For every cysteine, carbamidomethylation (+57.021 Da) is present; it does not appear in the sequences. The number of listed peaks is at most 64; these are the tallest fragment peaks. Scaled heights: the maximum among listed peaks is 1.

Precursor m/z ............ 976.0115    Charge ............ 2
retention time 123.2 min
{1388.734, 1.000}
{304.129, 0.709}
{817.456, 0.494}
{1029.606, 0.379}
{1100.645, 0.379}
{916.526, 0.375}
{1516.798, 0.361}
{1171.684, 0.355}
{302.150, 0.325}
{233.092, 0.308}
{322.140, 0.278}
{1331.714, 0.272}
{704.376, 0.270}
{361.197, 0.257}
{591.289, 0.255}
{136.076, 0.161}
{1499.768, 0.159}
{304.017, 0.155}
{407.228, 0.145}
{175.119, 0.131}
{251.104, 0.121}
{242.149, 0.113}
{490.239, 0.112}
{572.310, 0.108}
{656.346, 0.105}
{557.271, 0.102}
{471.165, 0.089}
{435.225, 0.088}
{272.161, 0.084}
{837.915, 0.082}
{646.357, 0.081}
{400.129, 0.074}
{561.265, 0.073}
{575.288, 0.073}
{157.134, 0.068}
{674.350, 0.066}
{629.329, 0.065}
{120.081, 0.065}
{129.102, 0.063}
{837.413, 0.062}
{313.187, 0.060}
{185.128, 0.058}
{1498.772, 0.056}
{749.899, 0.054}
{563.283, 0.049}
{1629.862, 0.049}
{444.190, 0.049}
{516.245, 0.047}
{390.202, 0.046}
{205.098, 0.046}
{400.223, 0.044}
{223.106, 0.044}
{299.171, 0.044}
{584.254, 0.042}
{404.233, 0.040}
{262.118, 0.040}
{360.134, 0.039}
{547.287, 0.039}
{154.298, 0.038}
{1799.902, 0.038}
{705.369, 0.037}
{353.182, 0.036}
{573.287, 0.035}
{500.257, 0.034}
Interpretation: YSALQGCAALVLLTEWR - secure, 99%
Chemical formula: C88H139N23O25S
Matched intensity: 76%
Observed mass: 1950.008 Da
Explained peaks:
{1388.734, 1.000} y(12)
{304.129, 0.709} b(3)-H2O
{817.456, 0.494} y(6)
{1029.606, 0.379} y(8)
{1100.645, 0.379} y(9)
{916.526, 0.375} y(7)
{1516.798, 0.361} y(13)
{1171.684, 0.355} y(10)
{302.150, 0.325} ?
{233.092, 0.308} b(2)-H2O
{322.140, 0.278} b(3)
{1331.714, 0.272} y(11)
{704.376, 0.270} y(5)
{361.197, 0.257} y(2)
{591.289, 0.255} y(4)
{136.076, 0.161} immonium Y
{1499.768, 0.159} y(13)-NH3
{304.017, 0.155} ?
{407.228, 0.145} a(4)
{175.119, 0.131} y(1)
{251.104, 0.121} b(2)
{242.149, 0.113} int. LQ
{490.239, 0.112} y(3)
{572.310, 0.108} ?
{656.346, 0.105} ?
{557.271, 0.102} ?
{471.165, 0.089} ?
{435.225, 0.088} b(4)
{272.161, 0.084} int. SAL
{837.915, 0.082} ?
{646.357, 0.081} ?
{400.129, 0.074} ?
{561.265, 0.073} ?
{575.288, 0.073} ?
{157.134, 0.068} int. AL-CO
{674.350, 0.066} ?
{629.329, 0.065} ?
{120.081, 0.065} ?
{129.102, 0.063} ?
{837.413, 0.062} ?
{313.187, 0.060} int. ALQ
{185.128, 0.058} int. AL
{1498.772, 0.056} y(13)-H2O
{749.899, 0.054} y(13)-H2O(2+)
{563.283, 0.049} b(5)
{1629.862, 0.049} ?
{444.190, 0.049} ?
{516.245, 0.047} ?
{390.202, 0.046} ?
{205.098, 0.046} ?
{400.223, 0.044} ?
{223.106, 0.044} a(2)
{299.171, 0.044} int. LQG
{584.254, 0.042} ?
{404.233, 0.040} ?
{262.118, 0.040} ?
{360.134, 0.039} int. GCAA
{547.287, 0.039} ?
{154.298, 0.038} ?
{1799.902, 0.038} ?
{705.369, 0.037} ?
{353.182, 0.036} ?
{573.287, 0.035} ?
{500.257, 0.034} ?

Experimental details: The sample was prepared from Helicobacter cinaedi CCUG 18818 = ATCC BAA-847. Sample conditions: strain: ATCC BAA-847. Digest: trypsin. The instrument used was Q Exactive HF.